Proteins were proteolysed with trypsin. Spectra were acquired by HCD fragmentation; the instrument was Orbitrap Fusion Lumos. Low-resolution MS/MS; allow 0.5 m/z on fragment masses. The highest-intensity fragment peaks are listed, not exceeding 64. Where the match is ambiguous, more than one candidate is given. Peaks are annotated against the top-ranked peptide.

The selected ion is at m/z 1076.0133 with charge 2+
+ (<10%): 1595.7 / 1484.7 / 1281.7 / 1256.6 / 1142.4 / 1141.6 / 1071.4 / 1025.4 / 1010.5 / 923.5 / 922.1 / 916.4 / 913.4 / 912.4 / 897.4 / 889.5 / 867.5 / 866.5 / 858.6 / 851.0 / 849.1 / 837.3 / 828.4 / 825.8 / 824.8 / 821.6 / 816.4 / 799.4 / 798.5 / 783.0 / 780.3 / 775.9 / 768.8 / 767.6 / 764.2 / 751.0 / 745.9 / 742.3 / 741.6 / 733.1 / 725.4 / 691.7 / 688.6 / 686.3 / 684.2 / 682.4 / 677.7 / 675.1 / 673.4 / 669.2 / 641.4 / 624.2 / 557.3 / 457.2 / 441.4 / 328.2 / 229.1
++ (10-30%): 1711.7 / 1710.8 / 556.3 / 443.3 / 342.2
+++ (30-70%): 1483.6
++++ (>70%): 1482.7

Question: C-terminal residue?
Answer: R = arginine.

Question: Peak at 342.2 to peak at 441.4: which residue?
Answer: That is a gap of 99.2, so it matches valine (V) (residue mass 99.1).

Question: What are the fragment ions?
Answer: b2 = 229.1; b3 = 342.2; b4 = 441.4; b5 = 556.3; b5 isotope = 557.3; a6 = 641.4; y6 = 780.3; y13^2 = 798.5; y8 or b9 = 1010.5; y10 = 1256.6; y12 = 1482.7; y12 isotope = 1483.6; b13 = 1484.7; y13 = 1595.7; y14 = 1710.8; y14 isotope = 1711.7

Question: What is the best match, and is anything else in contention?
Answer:
#1 IDIVDIPEDMTELAEEYR [0.99]

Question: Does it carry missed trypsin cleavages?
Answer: No.